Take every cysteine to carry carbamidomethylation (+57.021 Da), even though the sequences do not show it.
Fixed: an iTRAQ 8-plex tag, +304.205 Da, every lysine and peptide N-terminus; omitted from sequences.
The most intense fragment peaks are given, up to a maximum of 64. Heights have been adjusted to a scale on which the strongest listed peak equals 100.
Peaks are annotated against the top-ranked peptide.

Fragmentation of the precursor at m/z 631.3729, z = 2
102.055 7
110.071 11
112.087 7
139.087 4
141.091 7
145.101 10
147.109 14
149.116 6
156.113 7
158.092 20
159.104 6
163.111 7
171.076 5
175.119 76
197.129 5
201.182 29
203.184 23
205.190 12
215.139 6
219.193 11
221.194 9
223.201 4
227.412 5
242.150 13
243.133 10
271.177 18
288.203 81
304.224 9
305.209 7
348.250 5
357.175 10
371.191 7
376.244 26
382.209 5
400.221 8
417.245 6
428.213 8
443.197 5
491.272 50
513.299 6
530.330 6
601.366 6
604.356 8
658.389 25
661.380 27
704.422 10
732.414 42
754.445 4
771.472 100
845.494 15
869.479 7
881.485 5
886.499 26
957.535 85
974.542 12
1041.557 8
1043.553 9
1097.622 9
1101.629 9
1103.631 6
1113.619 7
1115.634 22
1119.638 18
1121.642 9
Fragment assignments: 175.119 = y1 +R, 288.203 = y2 +L, 417.245 = y3 +E, 530.330 = y4 +L, 601.366 = y5 +A, 658.389 = y6 +G, 771.472 = y7 +L, 886.499 = y8 +D, 376.244 = b1 +A, 491.272 = b2 +D, 604.356 = b3 +L, 661.380 = b4 +G, 732.414 = b5 +A, 845.494 = b6 +L, 974.542 = b7 +E, 158.092 = y1-NH3, 271.177 = y2-NH3, 400.221 = y3-NH3, 513.299 = y4-NH3, 754.445 = y7-NH3, 869.479 = y8-NH3, 348.250 = a1, 704.422 = a5, 215.139 = LE-CO internal, 242.150 = LGA internal, 243.133 = LE internal, 357.175 = DLGA internal, 371.191 = GALE internal, 102.055 = imm. E, 112.087 = imm. R-NH3
Interpretation: ADLGALELR [0.99]
Mods: only the fixed ones
Formula: C48[13C]7H96N15[15N]O17
Calculated mass: 1260.7345 Da
Precursor error: -2.5 ppm
Share of listed intensity explained: 62%
Bonds covered: 8 of 8
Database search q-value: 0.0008
Protein match: Sortilin (SORT1, A0A452E748)
Position in protein: 280-288
Protein's organism: Capra hircus
Order not shown by the fragments: none

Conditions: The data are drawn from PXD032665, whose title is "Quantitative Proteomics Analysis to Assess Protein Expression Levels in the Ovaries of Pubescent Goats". Species sampled: Capra hircus. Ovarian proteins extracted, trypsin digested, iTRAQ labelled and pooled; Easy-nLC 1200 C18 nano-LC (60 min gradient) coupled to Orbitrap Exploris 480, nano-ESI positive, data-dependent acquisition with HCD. Proteins were proteolysed with trypsin.